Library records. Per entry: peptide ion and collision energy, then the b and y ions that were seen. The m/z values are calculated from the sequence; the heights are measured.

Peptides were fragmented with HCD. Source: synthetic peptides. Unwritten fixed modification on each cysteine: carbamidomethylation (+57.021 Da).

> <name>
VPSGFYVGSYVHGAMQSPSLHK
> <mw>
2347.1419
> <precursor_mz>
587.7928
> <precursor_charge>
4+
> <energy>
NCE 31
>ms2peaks
147.113	368 (y1+)
197.128	223 (b2+)
284.172	285 (y2+)
291.174	393 (y5++)
334.690	157 (y6++)
341.182	96 (b4+)
397.256	79 (y3+)
398.201	61 (y11+++)
484.288	188 (y4+)
488.250	255 (b5+)
581.341	927 (y5+)
596.798	335 (y11++)
647.317	112 (b12++)
651.314	636 (b6+)
668.373	469 (y6+)
675.828	176 (b13++)
711.346	484 (b14++)
750.382	143 (b7+)
771.380	204 (y14++)
776.866	423 (b15++)
796.431	87 (y7+)
799.891	1000 (y15++)
840.896	172 (b16++)
849.425	278 (y16++)
930.957	106 (y17++)
1055.530	192 (y10+)
1156.567	54 (b11+)
1192.589	56 (y11+)

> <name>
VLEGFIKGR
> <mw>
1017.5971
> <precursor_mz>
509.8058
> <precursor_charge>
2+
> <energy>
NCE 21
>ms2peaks
213.160	459 (b2+)
232.140	79 (y2+)
339.208	66 (y6++)
342.202	60 (b3+)
360.235	142 (y3+)
403.730	762 (y7++)
460.272	441 (y8++)
473.319	77 (y4+)
620.388	53 (y5+)
677.409	369 (y6+)
806.452	1000 (y7+)

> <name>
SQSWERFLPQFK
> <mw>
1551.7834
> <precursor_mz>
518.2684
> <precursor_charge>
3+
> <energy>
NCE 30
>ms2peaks
147.113	86 (y1+)
216.098	192 (b2+)
260.150	15 (y4++)
294.181	119 (y2+)
303.130	10 (b3+)
468.277	32 (y7++)
519.293	254 (y4+)
532.798	53 (y8++)
625.838	162 (y9++)
632.377	13 (y5+)
669.354	1000 (y10++)
733.383	40 (y11++)

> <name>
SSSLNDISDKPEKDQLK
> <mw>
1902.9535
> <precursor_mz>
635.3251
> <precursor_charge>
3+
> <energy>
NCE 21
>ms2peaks
147.113	62 (y1+)
175.071	367 (b2+)
262.103	60 (b3+)
375.187	62 (b4+)
388.255	42 (y3+)
429.240	47 (y7++)
489.230	28 (b5+)
493.287	151 (y8++)
572.778	187 (b11++)
594.317	189 (y10++)
604.257	143 (b6+)
650.859	158 (y11++)
708.372	188 (y12++)
765.394	779 (y13++)
821.936	304 (y14++)
865.452	1000 (y15++)
908.968	76 (y16++)

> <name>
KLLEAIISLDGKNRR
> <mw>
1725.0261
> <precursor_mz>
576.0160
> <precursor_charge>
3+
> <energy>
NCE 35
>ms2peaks
175.119	289 (y1+)
242.186	86 (b2+)
315.693	384 (y5++)
355.270	56 (b3+)
429.749	15 (y7++)
473.265	61 (y8++)
529.807	73 (y9++)
555.350	19 (b5+)
577.345	16 (b11++)
586.349	92 (y10++)
621.867	289 (y11++)
630.379	218 (y5+)
668.434	28 (b6+)
686.389	430 (y12++)
742.931	1000 (y13++)
745.406	24 (y6+)
799.473	674 (y14++)
945.522	33 (y8+)
1058.607	14 (y9+)

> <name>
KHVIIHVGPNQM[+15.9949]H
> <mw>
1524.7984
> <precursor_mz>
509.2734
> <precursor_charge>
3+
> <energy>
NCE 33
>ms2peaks
156.077	1000 (y1+)
266.161	228 (b2+)
273.110	9 (y4++)
303.112	181 (y2+)
321.637	256 (y5++)
350.148	215 (y6++)
364.732	880 (b6++)
365.230	424 (b3+)
399.682	147 (y7++)
414.266	136 (b7++)
431.171	58 (y3+)
442.777	86 (b8++)
468.211	244 (y8++)
478.314	105 (b4+)
491.303	63 (b9++)
524.753	84 (y9++)
545.214	122 (y4+)
581.295	118 (y10++)
591.398	139 (b5+)
612.354	122 (b11++)
630.830	249 (y11++)
642.266	247 (y5+)
685.872	32 (b12++)
699.288	662 (y6+)
728.457	229 (b6+)
798.356	217 (y7+)
827.525	24 (b7+)
884.547	20 (b8+)
935.415	85 (y8+)
1048.499	35 (y9+)
1161.583	45 (y10+)

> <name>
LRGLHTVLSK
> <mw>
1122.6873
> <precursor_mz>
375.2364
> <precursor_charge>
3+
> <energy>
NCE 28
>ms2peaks
147.113	345 (y1+)
234.145	500 (y2+)
270.192	31 (b2+)
274.176	18 (y5++)
289.182	551 (b5++)
327.214	71 (b3+)
339.706	1000 (b6++)
342.706	77 (y6++)
347.229	450 (y3+)
389.240	438 (b7++)
427.758	30 (y8++)
440.298	495 (b4+)
445.782	177 (b8++)
446.297	301 (y4+)
489.298	226 (b9++)
547.345	389 (y5+)
577.357	300 (b5+)
678.405	100 (b6+)
684.404	10 (y6+)
777.473	80 (b7+)

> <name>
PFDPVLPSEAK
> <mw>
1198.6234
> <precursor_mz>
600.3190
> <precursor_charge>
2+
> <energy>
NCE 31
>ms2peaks
147.113	65 (y1+)
218.150	77 (y2+)
245.128	358 (b2+)
347.193	20 (y3+)
360.155	1000 (b3+)
420.745	151 (y8++)
434.225	25 (y4+)
457.208	40 (b4+)
478.258	25 (y9++)
531.277	679 (y5+)
556.277	60 (b5+)
644.361	210 (y6+)
669.361	105 (b6+)
743.430	73 (y7+)
766.413	8 (b7+)
840.483	997 (y8+)
955.509	561 (y9+)
982.488	20 (b9+)
1053.525	8 (b10+)
1102.578	183 (y10+)

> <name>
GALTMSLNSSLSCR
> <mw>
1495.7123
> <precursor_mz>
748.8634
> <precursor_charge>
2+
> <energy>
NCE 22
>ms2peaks
129.066	16 (b2+)
175.119	90 (y1+)
242.150	167 (b3+)
335.150	105 (y2+)
343.198	390 (b4+)
422.182	397 (y3+)
474.238	215 (b5+)
535.266	131 (y4+)
561.270	121 (b6+)
577.768	67 (y10++)
622.298	295 (y5+)
628.292	344 (y11++)
674.354	119 (b7+)
684.834	192 (y12++)
709.330	414 (y6+)
720.353	71 (y13++)
788.397	87 (b8+)
823.373	826 (y7+)
875.429	98 (b9+)
936.457	376 (y8+)
962.461	27 (b10+)
1023.489	1000 (y9+)
1075.545	23 (b11+)
1154.529	482 (y10+)
1255.577	238 (y11+)

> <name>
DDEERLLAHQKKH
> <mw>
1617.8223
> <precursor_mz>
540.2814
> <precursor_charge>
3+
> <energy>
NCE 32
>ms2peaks
156.077	1000 (y1+)
231.061	50 (b2+)
284.172	46 (y2+)
323.127	21 (b5++)
339.196	141 (y5++)
374.714	42 (y6++)
412.267	48 (y3+)
565.849	35 (y9++)
604.289	128 (b10++)
630.370	45 (y10++)
645.247	72 (b5+)
668.336	193 (b11++)
677.384	84 (y5+)
694.891	80 (y11++)
732.384	481 (b12++)
748.421	55 (y6+)
758.332	93 (b6+)
871.416	93 (b7+)
942.453	244 (b8+)
1079.512	71 (b9+)
1207.570	28 (b10+)

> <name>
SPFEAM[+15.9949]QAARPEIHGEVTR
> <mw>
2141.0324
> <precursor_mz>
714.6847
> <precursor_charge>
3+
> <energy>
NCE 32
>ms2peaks
175.119	241 (y1+)
185.092	567 (b2+)
332.160	264 (b3+)
349.683	168 (y6++)
375.235	127 (y3+)
461.203	266 (b4+)
519.272	105 (y9++)
532.240	82 (b5+)
553.258	133 (b10++)
561.299	214 (y5+)
597.323	139 (y10++)
632.841	243 (y11++)
668.360	484 (y12++)
698.358	134 (y6+)
732.389	632 (y13++)
805.907	362 (y14++)
811.442	92 (y7+)
841.426	889 (y15++)
905.947	1000 (y16++)
979.481	871 (y17++)
984.468	178 (b18++)
1037.537	331 (y9+)